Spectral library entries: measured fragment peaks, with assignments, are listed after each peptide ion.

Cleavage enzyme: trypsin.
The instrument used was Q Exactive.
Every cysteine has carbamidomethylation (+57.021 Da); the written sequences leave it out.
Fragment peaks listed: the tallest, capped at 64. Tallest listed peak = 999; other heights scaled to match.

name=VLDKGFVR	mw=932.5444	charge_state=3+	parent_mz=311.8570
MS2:
101.108 | 11 = K immonium
103.055 | 17
110.072 | 12
115.087 | 18
116.071 | 25
120.081 | 299 = F immonium
124.016 | 36
129.103 | 646
130.087 | 29
136.076 | 21
139.087 | 15
141.103 | 20
147.113 | 45
157.133 | 19
158.093 | 43 = y1-17
175.120 | 251 = y1
176.107 | 41
184.108 | 36
185.165 | 83 = a2
198.124 | 10
201.124 | 53 = internal LD-28
205.098 | 69 = internal GF
209.093 | 88
219.150 | 19 = internal FV-28
221.129 | 28
223.167 | 23
226.119 | 121
229.118 | 26 = internal LD
233.166 | 19
240.135 | 31
244.130 | 50 = internal DK
247.145 | 12 = internal FV
257.162 | 84 = y2-17
259.146 | 11
262.140 | 17
274.188 | 70 = y2
275.212 | 24
283.141 | 15
283.187 | 30
304.165 | 12 = internal GFV
335.220 | 15
353.197 | 51
365.219 | 65
371.242 | 14
386.239 | 13
421.257 | 101 = y3
443.239 | 14
461.251 | 50 = y4-17
478.279 | 999 = y4
488.265 | 11
574.360 | 26
589.344 | 171 = y5-17
606.373 | 456 = y5
616.359 | 52
675.406 | 19
686.363 | 31
703.390 | 70 = y6-18
704.378 | 45 = y6-17
721.401 | 366 = y6
Confidence: 99%

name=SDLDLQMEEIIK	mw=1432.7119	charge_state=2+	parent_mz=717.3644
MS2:
101.072 | 111 = Q immonium
102.056 | 145 = E immonium
110.071 | 80
115.051 | 81
120.081 | 417
129.102 | 694 = y1-18
130.086 | 405 = y1-17
136.076 | 269
147.113 | 809 = y1
157.061 | 549
159.092 | 99
168.698 | 80
171.112 | 82
175.072 | 554 = a2
185.164 | 198
197.128 | 98
199.837 | 89
201.124 | 813 = internal DL-28
203.066 | 999 = b2
213.162 | 87
215.137 | 114
218.228 | 77
225.124 | 121
229.119 | 820 = internal DL
242.150 | 260 = internal LQ
259.092 | 192 = internal EE
260.197 | 495 = y2
261.091 | 197 = internal ME
270.144 | 215
288.131 | 87
291.407 | 82
294.824 | 84
298.140 | 101 = b3-18
316.150 | 509 = b3
342.207 | 100
344.141 | 106
357.176 | 293 = internal DLQ
372.122 | 166 = internal MEE-18
372.175 | 164 = internal EEI
373.281 | 123 = y3
390.134 | 622 = internal MEE
431.177 | 504 = b4
475.216 | 155
495.041 | 112
501.166 | 235
502.323 | 300 = y4
503.212 | 129
518.190 | 206 = internal QMEE
631.364 | 410 = y5
729.159 | 127
744.366 | 142
762.400 | 837 = y6
873.439 | 239 = y7-17
890.455 | 169 = y7
940.095 | 153
1118.565 | 229 = y9
Confidence: 99%